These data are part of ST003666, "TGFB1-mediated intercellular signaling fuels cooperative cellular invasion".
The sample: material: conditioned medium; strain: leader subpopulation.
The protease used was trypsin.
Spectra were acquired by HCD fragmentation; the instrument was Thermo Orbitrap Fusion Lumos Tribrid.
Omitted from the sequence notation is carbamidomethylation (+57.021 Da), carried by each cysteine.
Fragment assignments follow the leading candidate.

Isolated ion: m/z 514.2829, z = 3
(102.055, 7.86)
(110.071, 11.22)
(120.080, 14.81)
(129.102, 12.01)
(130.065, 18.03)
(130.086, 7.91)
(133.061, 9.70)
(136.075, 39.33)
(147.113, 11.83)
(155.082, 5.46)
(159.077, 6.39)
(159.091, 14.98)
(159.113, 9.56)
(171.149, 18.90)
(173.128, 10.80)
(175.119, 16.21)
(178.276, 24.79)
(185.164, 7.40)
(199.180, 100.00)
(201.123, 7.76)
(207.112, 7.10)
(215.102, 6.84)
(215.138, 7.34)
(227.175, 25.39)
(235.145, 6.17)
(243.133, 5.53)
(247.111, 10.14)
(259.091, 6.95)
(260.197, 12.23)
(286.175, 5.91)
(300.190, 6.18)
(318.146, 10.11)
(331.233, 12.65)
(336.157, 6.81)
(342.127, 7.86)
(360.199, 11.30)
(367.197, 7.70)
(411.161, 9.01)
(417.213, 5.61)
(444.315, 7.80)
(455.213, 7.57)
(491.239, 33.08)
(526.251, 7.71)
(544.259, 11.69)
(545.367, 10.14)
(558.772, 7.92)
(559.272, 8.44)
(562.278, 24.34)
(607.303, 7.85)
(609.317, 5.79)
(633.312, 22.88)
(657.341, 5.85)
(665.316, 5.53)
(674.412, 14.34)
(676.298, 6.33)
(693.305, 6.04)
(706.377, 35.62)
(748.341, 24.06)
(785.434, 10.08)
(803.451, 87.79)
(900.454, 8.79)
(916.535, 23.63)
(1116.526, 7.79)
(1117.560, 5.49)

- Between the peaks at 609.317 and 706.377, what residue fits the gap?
  The two peaks differ by 97.060; this matches proline (P), residue mass 97.053.

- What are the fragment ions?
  [(147.113, "y1 +K"), (367.197, "y3 +GY"), (609.317, "y5 +LE"), (706.377, "y6 +P"), (900.454, "y8 +GH"), (1116.526, "y10 +TD"), (558.772, "y10++"), (227.175, "b2 +LI"), (129.102, "y1-H2O"), (130.086, "y1-NH3"), (199.180, "a2"), (300.190, "VVT internal"), (411.161, "TDGH internal"), (102.055, "immonium E"), (110.071, "immonium H"), (136.075, "immonium Y"), (559.272, "y10++ isotope")]

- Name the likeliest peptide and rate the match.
  LIVVTDGHPLEGYK (near certain)

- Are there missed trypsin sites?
  No, none.